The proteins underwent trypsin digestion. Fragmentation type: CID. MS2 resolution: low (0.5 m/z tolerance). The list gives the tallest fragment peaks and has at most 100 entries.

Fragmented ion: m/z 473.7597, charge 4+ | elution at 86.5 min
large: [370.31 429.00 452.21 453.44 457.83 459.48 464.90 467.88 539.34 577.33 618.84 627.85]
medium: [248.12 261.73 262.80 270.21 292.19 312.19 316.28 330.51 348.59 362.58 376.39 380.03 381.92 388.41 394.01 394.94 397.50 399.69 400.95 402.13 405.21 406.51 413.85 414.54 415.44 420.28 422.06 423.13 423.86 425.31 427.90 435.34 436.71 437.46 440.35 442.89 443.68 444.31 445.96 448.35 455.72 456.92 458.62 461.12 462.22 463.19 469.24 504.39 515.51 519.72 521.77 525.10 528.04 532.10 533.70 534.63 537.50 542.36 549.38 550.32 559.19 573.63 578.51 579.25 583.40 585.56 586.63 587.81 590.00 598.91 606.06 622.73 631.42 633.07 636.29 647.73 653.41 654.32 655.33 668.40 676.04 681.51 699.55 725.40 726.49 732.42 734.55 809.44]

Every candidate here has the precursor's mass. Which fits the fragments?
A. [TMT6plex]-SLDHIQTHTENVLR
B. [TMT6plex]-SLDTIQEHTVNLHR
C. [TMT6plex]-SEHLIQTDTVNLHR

Choice C, [TMT6plex]-SEHLIQTDTVNLHR.

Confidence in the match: confident
Peak assignments:
| m/z | ion |
|---|---|
| 312.19 | y2 |
| 425.31 | y3 |
| 427.90 | y7²⁺ |
| 539.34 | y4 |
| 542.36 | y9²⁺ |
| 577.33 | b8²⁺ |
| 583.40 | b3 |
| 598.91 | y10²⁺ |
| 618.84 | b9-H2O²⁺ |
| 627.85 | b9²⁺ |
| 655.33 | y11²⁺ |
| 734.55 | b11²⁺ |
| 809.44 | b5 |